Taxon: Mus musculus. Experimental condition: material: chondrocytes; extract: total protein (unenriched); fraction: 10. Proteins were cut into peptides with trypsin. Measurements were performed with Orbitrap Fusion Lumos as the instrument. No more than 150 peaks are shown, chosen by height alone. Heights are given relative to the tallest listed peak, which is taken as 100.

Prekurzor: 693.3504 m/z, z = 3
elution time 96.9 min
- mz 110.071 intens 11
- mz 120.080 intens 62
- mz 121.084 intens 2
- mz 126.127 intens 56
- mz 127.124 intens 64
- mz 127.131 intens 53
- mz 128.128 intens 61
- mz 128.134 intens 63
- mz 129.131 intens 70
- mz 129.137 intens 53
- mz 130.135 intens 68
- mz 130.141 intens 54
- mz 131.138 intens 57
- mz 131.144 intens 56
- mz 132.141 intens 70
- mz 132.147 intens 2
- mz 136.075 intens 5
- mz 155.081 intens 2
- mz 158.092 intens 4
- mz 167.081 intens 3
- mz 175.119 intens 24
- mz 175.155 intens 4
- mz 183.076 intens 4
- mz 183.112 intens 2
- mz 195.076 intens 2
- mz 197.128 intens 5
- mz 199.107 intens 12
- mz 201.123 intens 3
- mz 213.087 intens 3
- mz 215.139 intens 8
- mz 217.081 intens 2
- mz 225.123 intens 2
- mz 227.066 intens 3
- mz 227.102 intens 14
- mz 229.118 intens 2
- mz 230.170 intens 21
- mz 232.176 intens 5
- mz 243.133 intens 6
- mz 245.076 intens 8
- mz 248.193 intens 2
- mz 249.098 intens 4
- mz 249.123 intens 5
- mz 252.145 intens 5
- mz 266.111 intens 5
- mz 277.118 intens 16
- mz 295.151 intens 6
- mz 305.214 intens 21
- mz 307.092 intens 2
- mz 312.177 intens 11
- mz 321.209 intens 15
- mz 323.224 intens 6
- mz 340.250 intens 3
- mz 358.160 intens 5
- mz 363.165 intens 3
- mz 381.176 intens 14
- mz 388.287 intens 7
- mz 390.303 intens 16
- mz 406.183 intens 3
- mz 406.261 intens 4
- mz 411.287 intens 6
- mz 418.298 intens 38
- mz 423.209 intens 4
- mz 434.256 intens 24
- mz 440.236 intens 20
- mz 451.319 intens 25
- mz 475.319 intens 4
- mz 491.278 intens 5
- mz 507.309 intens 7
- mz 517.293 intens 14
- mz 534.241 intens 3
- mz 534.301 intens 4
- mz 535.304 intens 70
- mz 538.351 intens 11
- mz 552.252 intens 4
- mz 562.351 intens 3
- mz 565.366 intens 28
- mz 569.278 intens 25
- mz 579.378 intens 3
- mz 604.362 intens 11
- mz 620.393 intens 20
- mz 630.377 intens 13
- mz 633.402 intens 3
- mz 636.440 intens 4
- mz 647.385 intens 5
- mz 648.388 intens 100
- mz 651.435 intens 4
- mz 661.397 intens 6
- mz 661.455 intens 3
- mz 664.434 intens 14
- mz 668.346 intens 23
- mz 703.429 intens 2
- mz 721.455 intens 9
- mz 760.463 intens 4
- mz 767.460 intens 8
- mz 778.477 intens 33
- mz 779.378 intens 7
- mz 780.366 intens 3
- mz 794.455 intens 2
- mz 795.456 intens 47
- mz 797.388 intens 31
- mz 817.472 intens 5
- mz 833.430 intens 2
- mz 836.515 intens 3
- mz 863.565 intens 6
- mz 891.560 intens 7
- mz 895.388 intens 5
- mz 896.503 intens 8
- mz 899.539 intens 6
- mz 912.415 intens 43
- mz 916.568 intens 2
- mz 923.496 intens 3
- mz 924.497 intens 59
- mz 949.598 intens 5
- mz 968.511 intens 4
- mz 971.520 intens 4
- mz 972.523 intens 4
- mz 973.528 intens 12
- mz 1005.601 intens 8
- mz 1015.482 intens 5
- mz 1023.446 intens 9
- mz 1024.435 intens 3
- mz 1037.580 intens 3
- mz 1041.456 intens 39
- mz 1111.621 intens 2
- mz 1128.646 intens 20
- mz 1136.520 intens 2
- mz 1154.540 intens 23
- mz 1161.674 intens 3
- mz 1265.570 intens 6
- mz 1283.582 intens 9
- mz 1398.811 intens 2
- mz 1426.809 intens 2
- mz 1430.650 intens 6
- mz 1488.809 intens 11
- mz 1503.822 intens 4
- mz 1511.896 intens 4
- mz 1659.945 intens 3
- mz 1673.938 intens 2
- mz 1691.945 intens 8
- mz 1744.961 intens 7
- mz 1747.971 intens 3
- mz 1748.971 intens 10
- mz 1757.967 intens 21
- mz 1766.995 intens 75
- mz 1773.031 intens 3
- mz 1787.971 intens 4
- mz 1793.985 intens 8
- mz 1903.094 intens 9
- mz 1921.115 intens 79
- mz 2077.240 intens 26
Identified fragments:
  175.12 y1 +R
  312.18 y2 +H
  440.24 y3 +Q
  569.28 y4 +E
  668.35 y5 +V
  797.39 y6 +E
  912.42 y7 +D
  1041.46 y8 +E
  1154.54 y9 +L
  1283.58 y10 +E
  1430.65 y11 +F
  434.26 b1 +[TMTpro]-E
  535.30 b2 +T
  648.39 b3 +I
  795.46 b4 +F
  924.50 b5 +E
  1037.58 b6 +L
  158.09 y1-NH3
  295.15 y2-NH3
  423.21 y3-NH3
  552.25 y4-NH3
  779.38 y6-H2O
  780.37 y6-NH3
  895.39 y7-NH3
  1023.45 y8-H2O
  1024.44 y8-NH3
  1136.52 y9-H2O
  1265.57 y10-H2O
  517.29 b2-H2O
  630.38 b3-H2O
  406.26 a1
  507.31 a2
  620.39 a3
  767.46 a4
  896.50 a5
  197.13 int(TI-H2O)
  201.12 int(EV-CO)
  215.14 int(TI)
  217.08 int(ED-CO)
  225.12 int(EL-H2O)
  227.07 int(ED-H2O)
  229.12 int(EV)
  243.13 int(EL)
  245.08 int(ED)
  249.12 int(FE-CO)
  277.12 int(FE)
  358.16 int(LED)
  110.07 immonium H
  120.08 immonium F
  305.21 cleaved tag
  126.13 tag reporter
  127.12 tag reporter
  127.13 tag reporter
  128.13 tag reporter
  128.13 tag reporter
  129.13 tag reporter
  129.14 tag reporter
  130.14 tag reporter
  130.14 tag reporter
  131.14 tag reporter
  131.14 tag reporter
  132.14 tag reporter
  132.15 tag reporter
  121.08 immonium F iso1
Potential peptides: {"[TMTpro]-ETIFELEDEVEQHR": "confident, 99%"}
Modified residues: a TMTpro tag on the N-terminus
Monoisotopic mass: 2077.0289 Da
Mass error: +0.2 ppm
Share of listed intensity explained: 67%
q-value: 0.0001
Protein match: Cytospin-A (Specc1l, Q2KN98)
Location: 689-702
Species: Mus musculus
Measured neutral mass: 2077.029 Da
Looks chimeric with: [TMTpro]-LGWVRPDLGQLSK[TMTpro] (3+, m/z 693.09): y1 451.32, b2 475.32, y2 538.35, y3 651.44, b3 661.40, b4 760.46, y5 836.52, b5 916.57, y6 949.60, b7 1128.65, y8 1161.67, b10 1426.81, y12 1659.95